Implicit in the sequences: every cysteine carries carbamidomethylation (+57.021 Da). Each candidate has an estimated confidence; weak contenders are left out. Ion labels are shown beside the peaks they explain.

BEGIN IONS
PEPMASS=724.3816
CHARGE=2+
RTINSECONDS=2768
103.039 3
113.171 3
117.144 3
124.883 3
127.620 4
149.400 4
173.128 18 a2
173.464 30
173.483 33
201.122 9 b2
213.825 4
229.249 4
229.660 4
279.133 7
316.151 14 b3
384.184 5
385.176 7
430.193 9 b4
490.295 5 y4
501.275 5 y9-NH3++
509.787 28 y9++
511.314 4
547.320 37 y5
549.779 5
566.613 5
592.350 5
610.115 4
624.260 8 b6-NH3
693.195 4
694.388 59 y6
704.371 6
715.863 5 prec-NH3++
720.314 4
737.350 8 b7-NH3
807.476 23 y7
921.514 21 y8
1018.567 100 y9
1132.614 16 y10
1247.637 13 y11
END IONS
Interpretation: SLDNPNLFGTITR, high
Error: +1.3 ppm
Backbone bonds with an ion: 8 of 12
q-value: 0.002
Protein: ABM domain-containing protein (SJAG_04326, B6K6J3)
Residues: 159-171
Species: Schizosaccharomyces japonicus
Observed mass: 1446.749 Da
Specificity: one end was not made by the enzyme
Residues whose order the peaks leave open: S1-L2, T10-R13

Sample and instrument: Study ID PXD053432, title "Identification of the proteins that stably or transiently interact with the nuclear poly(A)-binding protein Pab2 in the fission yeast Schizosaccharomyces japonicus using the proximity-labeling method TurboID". Taxon: Schizosaccharomyces japonicus. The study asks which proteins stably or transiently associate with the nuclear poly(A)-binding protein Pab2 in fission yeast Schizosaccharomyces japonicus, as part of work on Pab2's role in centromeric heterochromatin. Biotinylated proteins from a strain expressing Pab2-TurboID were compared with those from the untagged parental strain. The sample: material: vegetative cells; genotype: Pab2-TurboID fusion; treatment: bait: Pab2-TurboID proximity labeling; extract: streptavidin enrichment of biotinylated proteins. Enzyme: trypsin. Instrument and fragmentation method: Orbitrap Fusion, HCD.